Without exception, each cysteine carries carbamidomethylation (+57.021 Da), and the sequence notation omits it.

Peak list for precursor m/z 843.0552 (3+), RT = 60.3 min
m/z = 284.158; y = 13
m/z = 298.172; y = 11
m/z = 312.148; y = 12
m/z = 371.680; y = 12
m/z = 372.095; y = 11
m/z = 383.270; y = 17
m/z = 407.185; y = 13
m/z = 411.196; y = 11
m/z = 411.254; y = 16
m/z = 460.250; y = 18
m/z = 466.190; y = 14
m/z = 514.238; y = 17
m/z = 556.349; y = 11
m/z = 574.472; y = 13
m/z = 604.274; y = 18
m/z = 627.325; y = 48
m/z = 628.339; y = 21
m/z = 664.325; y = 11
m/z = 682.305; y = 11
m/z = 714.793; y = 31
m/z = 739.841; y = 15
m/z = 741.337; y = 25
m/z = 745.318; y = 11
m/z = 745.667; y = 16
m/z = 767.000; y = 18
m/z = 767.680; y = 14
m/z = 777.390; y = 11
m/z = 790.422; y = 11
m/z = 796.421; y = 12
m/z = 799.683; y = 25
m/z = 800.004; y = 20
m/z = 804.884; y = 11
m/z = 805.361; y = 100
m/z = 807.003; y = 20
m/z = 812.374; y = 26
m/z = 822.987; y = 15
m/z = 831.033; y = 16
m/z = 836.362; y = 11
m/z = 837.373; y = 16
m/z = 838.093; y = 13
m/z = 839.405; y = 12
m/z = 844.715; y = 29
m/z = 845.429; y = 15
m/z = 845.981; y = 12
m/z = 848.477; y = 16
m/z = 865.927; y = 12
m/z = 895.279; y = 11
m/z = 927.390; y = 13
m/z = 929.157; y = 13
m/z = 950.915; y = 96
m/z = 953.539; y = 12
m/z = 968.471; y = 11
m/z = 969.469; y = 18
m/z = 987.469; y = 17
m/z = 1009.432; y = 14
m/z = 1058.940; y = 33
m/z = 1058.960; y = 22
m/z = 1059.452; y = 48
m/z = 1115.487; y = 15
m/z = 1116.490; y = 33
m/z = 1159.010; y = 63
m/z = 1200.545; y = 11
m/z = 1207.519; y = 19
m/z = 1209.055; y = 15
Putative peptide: IPSITDPN[Deamidated]FINNCLDAHNEWR (fairly high, 95%)
Modifications: deamidation on N8
Calculated monoisotopic mass: 2526.1598 Da
Matched intensity: 44%
Measured neutral mass: 2526.144 Da
Order not shown by the fragments: T5-D6, P7-N8, F9-I10, N11-L14, N18-R21
Matched peaks: 805.36 y20³⁺, 950.92 y15²⁺, 1159.01 y19²⁺, 627.33 b6, 714.79 y11²⁺, 812.37 y6, 741.34 y5, 1058.96 y17²⁺, 1207.52 y20²⁺, 604.27 y4, 969.47 b9-NH3, 411.25 b4, 837.37 p-NH3³⁺, 1115.49 y18²⁺, 927.39 y7, 839.41 b8, 836.36 y13-NH3²⁺, 968.47 b9-H2O, 298.17 b3

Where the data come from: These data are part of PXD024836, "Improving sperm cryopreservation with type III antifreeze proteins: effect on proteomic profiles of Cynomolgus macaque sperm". Digestion enzyme: trypsin. Mass spectrometer: timsTOF Pro.